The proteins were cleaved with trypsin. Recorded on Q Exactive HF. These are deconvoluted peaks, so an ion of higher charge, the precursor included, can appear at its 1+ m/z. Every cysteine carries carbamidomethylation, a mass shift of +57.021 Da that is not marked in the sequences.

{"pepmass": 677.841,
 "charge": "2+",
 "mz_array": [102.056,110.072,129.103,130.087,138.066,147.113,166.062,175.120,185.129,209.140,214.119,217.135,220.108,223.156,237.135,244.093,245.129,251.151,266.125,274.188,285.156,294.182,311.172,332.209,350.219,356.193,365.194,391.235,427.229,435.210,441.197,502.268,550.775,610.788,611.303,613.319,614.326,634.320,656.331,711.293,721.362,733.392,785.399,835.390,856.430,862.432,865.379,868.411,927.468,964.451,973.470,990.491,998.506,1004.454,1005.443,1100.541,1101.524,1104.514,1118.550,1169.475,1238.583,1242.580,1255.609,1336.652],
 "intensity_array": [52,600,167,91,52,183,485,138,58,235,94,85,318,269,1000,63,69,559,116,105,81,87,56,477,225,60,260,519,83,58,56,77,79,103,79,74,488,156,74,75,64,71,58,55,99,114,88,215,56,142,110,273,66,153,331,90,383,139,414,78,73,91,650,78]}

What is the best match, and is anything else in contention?
VHQQEVNEPFK, confident

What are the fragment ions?
* 237.135 = b_2
* 1255.609 = y_10
* 110.072 = imm(H)
* 391.235 = y_3
* 1118.550 = y_9
* 1101.524 = y_9-NH3
* 990.491 = y_8
* 365.194 = b_3
* 209.140 = a_2
* 147.113 = y_1
* 129.103 = y_1-H2O
* 634.320 = y_5
* 964.451 = b_8
* 266.125 = int. HQ
* 862.432 = y_7
* 973.470 = y_8-NH3
* 214.119 = int. VN
* 130.087 = y_1-NH3
* 1100.541 = y_9-H2O
* 294.182 = y_2
* 217.135 = int. PF-CO
* 550.775 = y_9-H2O++
* 502.268 = y_4-H2O
* 1238.583 = y_10-NH3
* 733.392 = y_6
* 245.129 = int. PF
* 721.362 = b_6
* 244.093 = int. NE
* 102.056 = imm(E)

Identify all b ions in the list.
b2, b3, b6 and b8.